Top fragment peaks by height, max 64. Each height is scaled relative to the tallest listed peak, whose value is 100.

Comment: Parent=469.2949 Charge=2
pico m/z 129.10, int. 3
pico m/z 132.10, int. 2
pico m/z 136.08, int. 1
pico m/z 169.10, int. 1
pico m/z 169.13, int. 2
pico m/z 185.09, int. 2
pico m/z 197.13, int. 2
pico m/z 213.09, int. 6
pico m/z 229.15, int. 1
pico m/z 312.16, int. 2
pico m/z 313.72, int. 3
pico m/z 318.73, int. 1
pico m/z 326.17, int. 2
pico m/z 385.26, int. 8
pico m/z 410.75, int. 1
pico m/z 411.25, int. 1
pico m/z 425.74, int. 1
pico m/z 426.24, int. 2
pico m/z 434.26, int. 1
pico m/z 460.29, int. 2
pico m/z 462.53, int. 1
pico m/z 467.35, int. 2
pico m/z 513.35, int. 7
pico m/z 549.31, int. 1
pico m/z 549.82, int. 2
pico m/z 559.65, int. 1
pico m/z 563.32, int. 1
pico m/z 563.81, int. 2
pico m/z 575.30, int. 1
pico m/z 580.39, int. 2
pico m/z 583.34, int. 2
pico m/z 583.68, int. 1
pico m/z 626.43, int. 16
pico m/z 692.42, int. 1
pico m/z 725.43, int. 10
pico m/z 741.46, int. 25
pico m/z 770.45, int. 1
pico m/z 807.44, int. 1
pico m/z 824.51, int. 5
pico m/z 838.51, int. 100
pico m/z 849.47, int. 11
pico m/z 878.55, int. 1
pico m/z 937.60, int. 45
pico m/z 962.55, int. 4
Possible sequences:
1. VPDLKPRL [0.99]
PTMs: none; Formula: C43H76N12O11; Share of listed intensity explained: 62%; Bonds covered: 6 of 7; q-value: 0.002; Protein match: Vitamin D 25-hydroxylase (CYP2R1, Q6VVX0); Location: 478-485; Protein's organism: Homo sapiens; Neutral mass: 936.575 Da
Peak labels: 838.51 is y7 | 741.46 is y6 | 626.43 is y5 | 385.26 is y3 | 513.35 is y4 | 213.09 is internal-PD | 313.72 is y5 2+ | 169.13 is a2 | 460.29 is prec-H2O 2+ | 132.10 is y1 | 197.13 is b2 | 326.17 is internal-PDL | 312.16 is b3 | 185.09 is internal-PD-CO | 411.25 is y7-NH3 2+ | 410.75 is y7-H2O 2+

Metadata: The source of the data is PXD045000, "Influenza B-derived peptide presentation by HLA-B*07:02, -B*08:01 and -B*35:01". The sample analysed here came from Homo sapiens. Conditions of this sample: strain: C1R.B*07:02; material: B-lymphoblastoid cells; genotype: transfected with HLA-B*07:02; treatment: uninfected; extract: HLA class I peptides immunopurified with W6/32 antibody; fraction: pool 6. Protease treatment was omitted before the peptides were measured. Analysis was carried out on Q Exactive.